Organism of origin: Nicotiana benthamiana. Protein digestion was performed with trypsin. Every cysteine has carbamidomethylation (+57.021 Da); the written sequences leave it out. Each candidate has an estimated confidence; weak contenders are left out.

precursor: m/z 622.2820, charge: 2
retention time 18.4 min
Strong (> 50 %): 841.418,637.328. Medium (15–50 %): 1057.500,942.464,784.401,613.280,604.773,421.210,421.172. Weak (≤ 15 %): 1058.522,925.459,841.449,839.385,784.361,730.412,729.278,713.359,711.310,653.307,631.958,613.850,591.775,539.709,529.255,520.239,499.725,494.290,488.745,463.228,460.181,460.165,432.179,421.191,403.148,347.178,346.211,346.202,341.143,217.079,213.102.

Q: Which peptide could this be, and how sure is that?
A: DADTGFGFSQAK
Confidence: 0.99

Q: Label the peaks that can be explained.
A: 346.211 is y_3, 637.328 is y_6, 784.401 is y_7, 841.418 is y_8, 421.210 is y_8++, 942.464 is y_9, 1057.500 is y_10, 529.255 is y_10++, 403.148 is b_4, 460.165 is b_5, 925.459 is y_9-NH3, 463.228 is y_9-NH3++, 520.239 is y_10-H2O++, 613.280 is prec-H2O++, 421.172 is int(DTGF)

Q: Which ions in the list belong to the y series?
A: y3, y6, y7, y8, y9 and y10.